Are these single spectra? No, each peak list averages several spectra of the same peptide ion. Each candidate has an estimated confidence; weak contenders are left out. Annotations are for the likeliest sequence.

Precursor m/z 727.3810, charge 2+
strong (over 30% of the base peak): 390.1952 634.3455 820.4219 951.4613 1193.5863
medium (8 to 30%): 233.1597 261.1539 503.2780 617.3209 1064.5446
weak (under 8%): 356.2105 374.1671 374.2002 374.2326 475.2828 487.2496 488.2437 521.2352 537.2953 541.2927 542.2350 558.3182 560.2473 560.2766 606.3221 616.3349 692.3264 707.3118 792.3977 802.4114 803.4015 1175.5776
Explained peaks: y3 +LNK 374.2326, y4 +Y 537.2953, y5 +P 634.3455, y7 +MW 951.4613, y8 +L 1064.5446, b2 +FL 261.1539, b3 +E 390.1952, b4 +L 503.2780, b9 1193.5863, y5-NH3 617.3209, y6-NH3 803.4015, b9-H2O 1175.5776, a2 233.1597, a4 475.2828, int(LEL) 356.2105, int(ELM) 374.1671, int(PYL) 374.2002, int(LELM) 487.2496, int(PYLN) 488.2437, int(ELMW) 560.2473, int(WPYL) 560.2766
Peptide call: FLELMWPYLNK
Reliability: high, 99%
Modified residues: none; Chemical formula: C72H104N14O16S; Share of listed intensity explained: 74%; Cleavages seen: 7 of 10

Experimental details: Organism(s): Zea mays. The technique used to fragment the peptides was CID.